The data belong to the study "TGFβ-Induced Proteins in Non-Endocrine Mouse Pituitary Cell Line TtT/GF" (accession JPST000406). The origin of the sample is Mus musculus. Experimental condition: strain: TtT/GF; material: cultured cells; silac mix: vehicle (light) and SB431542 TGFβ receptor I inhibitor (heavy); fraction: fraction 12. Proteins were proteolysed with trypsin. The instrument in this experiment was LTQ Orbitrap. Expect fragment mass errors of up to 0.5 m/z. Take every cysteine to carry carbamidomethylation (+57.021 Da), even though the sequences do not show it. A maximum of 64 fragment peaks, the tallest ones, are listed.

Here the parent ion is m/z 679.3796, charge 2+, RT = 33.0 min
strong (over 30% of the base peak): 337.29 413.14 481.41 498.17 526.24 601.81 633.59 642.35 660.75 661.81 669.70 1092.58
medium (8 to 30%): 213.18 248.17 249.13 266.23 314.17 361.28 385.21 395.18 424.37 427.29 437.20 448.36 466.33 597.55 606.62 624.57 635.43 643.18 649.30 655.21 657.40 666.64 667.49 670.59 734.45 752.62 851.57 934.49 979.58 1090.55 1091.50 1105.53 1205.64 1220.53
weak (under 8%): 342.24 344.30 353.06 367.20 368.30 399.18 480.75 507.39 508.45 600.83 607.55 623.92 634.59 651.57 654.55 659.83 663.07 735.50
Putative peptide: HQLQVQAESALK(+6) (very strong)
Mods: a heavy SILAC label on K12
Formula: C52[13C]6H98N18O19
Theoretical neutral mass: 1356.7457 Da
Precursor mass error: -0.8 ppm
Cleavages seen: 6 of 11
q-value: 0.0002
From protein: Early endosome antigen 1 (Eea1, Q8BL66)
Residues: 899-910
Measured neutral mass: 1356.745 Da
Stretches of unproven order: H1-L3, V5-Q6, A7-E8, A10-L11
What each peak is:
mz,ion
248.17,b2-H2O
249.13,b2-NH3
266.23,y2 or b2
337.29,y3
361.28,b3-H2O
424.37,y4
481.41,y9-H2O++
507.39,b4
734.45,b6
851.57,y8
934.49,b8
979.58,y9
1092.58,y10 or b10
1205.64,b11